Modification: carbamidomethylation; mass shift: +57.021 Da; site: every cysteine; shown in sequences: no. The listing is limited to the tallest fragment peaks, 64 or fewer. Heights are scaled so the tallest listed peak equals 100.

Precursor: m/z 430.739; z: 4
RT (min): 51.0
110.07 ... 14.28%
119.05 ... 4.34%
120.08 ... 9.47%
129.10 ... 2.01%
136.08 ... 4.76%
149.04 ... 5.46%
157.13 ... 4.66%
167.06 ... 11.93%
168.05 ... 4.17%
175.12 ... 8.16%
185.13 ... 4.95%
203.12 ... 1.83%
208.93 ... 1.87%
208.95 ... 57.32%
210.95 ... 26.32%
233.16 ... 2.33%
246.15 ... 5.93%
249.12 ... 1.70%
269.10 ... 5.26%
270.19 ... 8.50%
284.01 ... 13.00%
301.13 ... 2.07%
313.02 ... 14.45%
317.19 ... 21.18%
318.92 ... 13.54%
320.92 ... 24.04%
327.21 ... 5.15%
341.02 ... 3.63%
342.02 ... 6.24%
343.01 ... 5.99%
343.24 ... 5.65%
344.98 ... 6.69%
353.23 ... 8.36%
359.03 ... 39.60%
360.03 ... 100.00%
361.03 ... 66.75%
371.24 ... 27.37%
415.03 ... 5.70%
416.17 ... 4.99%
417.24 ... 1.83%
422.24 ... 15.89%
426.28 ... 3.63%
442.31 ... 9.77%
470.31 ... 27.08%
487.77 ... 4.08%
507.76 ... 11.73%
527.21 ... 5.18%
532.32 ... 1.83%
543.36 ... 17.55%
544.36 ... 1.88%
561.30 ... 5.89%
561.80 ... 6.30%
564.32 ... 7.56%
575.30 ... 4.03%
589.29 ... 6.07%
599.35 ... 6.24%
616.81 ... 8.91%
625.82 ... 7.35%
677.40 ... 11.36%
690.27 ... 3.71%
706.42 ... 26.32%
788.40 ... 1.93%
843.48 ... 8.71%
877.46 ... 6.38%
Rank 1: RLTVEFMHYIIAAR (99%)
Modifications: none; Chemical formula: C79H126N22O19S; Explained intensity: 37%; Backbone bonds with an ion: 11 of 13; From protein: Pescadillo homolog (PES1, O00541); Residues: 163-176; Protein's organism: Homo sapiens
Fragment assignments: 110.07 (imm(H)); 120.08 (imm(F)); 136.08 (imm(Y)); 175.12 (y1+); 246.15 (y2+); 270.19 (b2+); 317.19 (y3+); 343.24 (a3+); 353.23 (b3-H2O+); 371.24 (b3+); 416.17 (internal FMH); 422.24 (y7++); 442.31 (a4+); 470.31 (b4+); 487.77 (y8++); 507.76 (b8++); 543.36 (y5+); 561.30 (y9++); 561.80 (y9++ M+1); 589.29 (b9++); 599.35 (b5+); 616.81 (y10-H2O++); 625.82 (y10++); 706.42 (y6+); 843.48 (y7+); 877.46 (b7+)

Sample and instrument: Organism of origin: Homo sapiens. Digestion protease: trypsin. Ion dissociation was performed by HCD.